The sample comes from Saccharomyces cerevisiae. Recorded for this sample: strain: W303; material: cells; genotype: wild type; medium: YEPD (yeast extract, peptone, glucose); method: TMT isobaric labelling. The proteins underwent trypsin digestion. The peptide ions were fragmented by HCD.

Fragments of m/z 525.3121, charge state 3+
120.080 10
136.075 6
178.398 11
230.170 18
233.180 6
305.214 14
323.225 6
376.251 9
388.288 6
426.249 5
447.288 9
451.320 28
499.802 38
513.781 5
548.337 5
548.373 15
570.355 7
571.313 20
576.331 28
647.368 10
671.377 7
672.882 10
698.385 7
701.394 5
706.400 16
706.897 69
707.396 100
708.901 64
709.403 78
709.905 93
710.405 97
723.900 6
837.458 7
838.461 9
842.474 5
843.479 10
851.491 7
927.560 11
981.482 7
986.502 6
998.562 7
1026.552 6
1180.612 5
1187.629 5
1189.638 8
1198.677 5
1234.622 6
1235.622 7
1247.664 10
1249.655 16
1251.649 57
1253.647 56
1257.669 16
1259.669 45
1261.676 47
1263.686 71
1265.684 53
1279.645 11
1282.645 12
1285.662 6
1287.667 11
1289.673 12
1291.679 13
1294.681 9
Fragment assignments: no ion series assigned
Hits: unknown